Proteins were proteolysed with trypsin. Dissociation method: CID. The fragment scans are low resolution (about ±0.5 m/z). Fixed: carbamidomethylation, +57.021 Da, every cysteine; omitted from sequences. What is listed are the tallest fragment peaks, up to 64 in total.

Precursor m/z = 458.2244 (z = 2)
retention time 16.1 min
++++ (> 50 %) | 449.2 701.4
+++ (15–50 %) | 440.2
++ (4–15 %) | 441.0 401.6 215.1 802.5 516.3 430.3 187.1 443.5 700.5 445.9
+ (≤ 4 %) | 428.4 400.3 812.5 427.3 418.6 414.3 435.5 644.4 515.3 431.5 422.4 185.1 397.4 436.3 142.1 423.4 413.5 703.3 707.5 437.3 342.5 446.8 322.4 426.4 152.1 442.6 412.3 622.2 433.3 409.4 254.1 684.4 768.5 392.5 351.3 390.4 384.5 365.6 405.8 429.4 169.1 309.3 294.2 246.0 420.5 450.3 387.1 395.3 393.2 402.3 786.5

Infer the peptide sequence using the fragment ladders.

In neutral form, the 2+ precursor at m/z 458.2244 has a mass of 914.434 Da.

y ladder, read from the C-terminal end, beginning with water plus a proton (19.018):
y ion 185.1: +166.1 = a gap, not read here
y ion 516.3: +331.2 = a gap, not read here
y ion 644.4: +128.1 = K/Q
y ion 701.4: +57.0 = G
y ion 802.5: +101.1 = T
From the end of the y ladder to the whole peptide (MH+): 112.9 = L/I

b ladder as read from the N-terminus, with a proton (1.007) as the base:
b2 215.1: +214.1 = a gap (could be D + V, or L/I + T, in either order)
b4 400.3: +185.2 = a gap (could be A + N, or G + K/Q, in either order)
b5 515.3: +115.0 = D
MH+ minus water minus the last b ion: 382.1 = a gap, not read here

Given the precursor mass, the b ion at 515.3 and the y ion at 185.1 break bonds that are 216.0 apart: a gap (could be D + T, or E + S, in either order)

Reading, N- to C-terminus: LTG(K/Q)D[216.0 Da][166.1 Da] (unresolved stretches are given as masses). L = Leu or Ile.

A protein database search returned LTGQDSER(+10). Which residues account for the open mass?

The gap of 216.0 is SE, calculated 216.075.
The gap of 166.1 is R(+10), calculated 166.109.
The peptide's calculated mass is 914.433 Da.

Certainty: 99%
Explained peaks: {"y(1)": 185.1, "y(4)": 516.3, "y(5)": 644.4, "y(6)": 701.4, "y(7)": 802.5, "y(7)(2+)": 401.6, "b(2)": 215.1, "b(4)": 400.3, "b(5)": 515.3, "a(2)": 187.1, "p-H2O(2+)": 449.2}